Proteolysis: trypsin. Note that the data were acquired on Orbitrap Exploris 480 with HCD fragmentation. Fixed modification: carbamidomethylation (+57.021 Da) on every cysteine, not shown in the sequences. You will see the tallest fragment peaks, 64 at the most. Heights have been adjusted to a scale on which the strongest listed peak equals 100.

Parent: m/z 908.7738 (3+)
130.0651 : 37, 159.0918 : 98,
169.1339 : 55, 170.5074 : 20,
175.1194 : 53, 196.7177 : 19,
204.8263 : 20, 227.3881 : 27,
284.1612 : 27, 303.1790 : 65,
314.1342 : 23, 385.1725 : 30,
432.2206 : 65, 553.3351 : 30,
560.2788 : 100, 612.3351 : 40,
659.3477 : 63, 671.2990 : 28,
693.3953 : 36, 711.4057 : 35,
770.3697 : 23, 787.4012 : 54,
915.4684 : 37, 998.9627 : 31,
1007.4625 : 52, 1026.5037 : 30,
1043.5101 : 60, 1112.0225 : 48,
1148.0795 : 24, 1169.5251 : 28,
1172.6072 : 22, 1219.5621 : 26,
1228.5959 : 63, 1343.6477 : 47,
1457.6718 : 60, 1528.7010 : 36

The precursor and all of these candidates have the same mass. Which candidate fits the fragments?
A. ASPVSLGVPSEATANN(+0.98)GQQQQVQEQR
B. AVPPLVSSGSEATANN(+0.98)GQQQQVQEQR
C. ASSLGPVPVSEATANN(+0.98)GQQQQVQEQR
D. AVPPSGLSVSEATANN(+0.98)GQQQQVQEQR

ASPVSLGVPSEATANN(+0.98)GQQQQVQEQR (A).

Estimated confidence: 0.95
Ions assigned: 175.1194 (y(1)), 284.1612 (int(SPV)), 303.1790 (y(2)), 314.1342 (int(PSE)), 385.1725 (int(PSEA)), 432.2206 (y(3)), 553.3351 (int(PVSLGV)), 560.2788 (y(4)), 612.3351 (b(7)), 659.3477 (y(5)), 693.3953 (b(8)-H2O), 711.4057 (b(8)), 770.3697 (y(6)-NH3), 787.4012 (y(6)), 915.4684 (y(7)), 998.9627 (y(18)-NH3++), 1007.4625 (y(18)++), 1026.5037 (y(8)-NH3), 1043.5101 (y(8)), 1228.5959 (y(10)), 1343.6477 (y(11)), 1457.6718 (y(12)), 1528.7010 (y(13))